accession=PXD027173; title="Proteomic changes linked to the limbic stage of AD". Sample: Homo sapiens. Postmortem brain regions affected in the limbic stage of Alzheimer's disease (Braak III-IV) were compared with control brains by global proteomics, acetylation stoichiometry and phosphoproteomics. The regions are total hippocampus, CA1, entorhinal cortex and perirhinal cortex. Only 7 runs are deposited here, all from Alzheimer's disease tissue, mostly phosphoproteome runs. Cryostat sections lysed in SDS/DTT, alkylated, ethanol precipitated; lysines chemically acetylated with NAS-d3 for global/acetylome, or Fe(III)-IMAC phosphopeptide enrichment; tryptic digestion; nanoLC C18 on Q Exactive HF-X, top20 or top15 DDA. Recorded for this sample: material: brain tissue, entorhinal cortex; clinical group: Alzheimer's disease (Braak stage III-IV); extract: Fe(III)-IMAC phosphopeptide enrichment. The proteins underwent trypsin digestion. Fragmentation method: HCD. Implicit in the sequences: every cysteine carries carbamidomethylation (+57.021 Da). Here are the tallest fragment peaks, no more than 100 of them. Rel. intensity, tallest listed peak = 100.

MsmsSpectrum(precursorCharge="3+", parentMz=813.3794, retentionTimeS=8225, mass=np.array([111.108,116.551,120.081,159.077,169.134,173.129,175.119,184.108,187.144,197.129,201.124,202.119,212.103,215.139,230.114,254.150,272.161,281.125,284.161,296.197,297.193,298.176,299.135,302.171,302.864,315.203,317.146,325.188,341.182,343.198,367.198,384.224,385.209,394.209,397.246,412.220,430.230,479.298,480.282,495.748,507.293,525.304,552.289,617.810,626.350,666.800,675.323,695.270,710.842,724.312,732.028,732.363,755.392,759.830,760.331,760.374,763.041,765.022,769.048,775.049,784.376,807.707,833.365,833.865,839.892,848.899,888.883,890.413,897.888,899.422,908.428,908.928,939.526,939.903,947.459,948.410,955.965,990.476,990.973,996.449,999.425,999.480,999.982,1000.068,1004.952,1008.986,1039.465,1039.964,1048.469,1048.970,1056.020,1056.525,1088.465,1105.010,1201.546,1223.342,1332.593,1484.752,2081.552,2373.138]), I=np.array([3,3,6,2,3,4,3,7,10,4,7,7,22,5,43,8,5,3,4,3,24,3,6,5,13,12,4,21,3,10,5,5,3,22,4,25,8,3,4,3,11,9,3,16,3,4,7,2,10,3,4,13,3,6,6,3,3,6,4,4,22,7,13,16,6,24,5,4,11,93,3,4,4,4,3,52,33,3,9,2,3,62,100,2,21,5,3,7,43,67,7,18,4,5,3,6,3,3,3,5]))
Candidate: AGTLSITEFADMLSGNAGGFRS[Phospho]R
P(correct): 0.65
Not ruled out: AGTLSITEFADMLS[Phospho]GNAGGFRSR (0.35)
Same sequence; the site is what is uncertain.
Protein match: Plectin (PLEC, Q15149)
Taxon: Homo sapiens
Fragment matches (top candidate): 999.982 y19-H3PO4 2+ isotope, 899.422 y17-H3PO4 2+, 1048.970 y19 2+ isotope, 999.480 y19-H3PO4 2+, 948.410 y17 2+, 230.114 b3, 1048.469 y19 2+, 955.965 y18-H3PO4 2+, 412.220 b5-H2O, 848.899 y16-H3PO4 2+, 784.376 y15-H3PO4 2+, 212.103 b3-H2O, 325.188 b4-H2O, 1004.952 y18 2+, 1056.525 y20-H3PO4 2+ isotope, 617.810 y12-H3PO4 2+, 833.865 y15 2+ isotope, 833.365 y15 2+, 315.203 a4, 897.888 y16 2+, 710.842 y14-H3PO4 2+, 187.144 internal TL-CO, 343.198 b4, 525.304 b6-H2O, 430.230 b5, 254.150 internal GTL-H2O, 675.323 y13-H3PO4 2+, 202.119 a3, 1056.020 y20-H3PO4 2+, 807.707 prec-NH3 3+, 1039.964 y19-NH3 2+, 201.124 internal LS, 760.331 y14 2+ isotope, 759.830 y14 2+, 120.081 imm. F, 888.883 y16-H2O 2+, 302.171 internal TLS, 215.139 internal TL, 1105.010 y20 2+, 272.161 internal GTL, 197.129 internal TL-H2O, 1088.465 y10, 284.161 internal TLS-H2O, 173.129 internal LS-CO, 666.800 y12 2+, 939.903 y17-NH3 2+, 552.289 y11-H3PO4 2+, 175.119 y1, 1332.593 y12, 1201.546 y11, 724.312 y13 2+, 626.350 b7-H2O, 755.392 b8-H2O, 1039.465 y19-H2O 2+, 495.748 y10-H3PO4 2+, 159.077 internal GT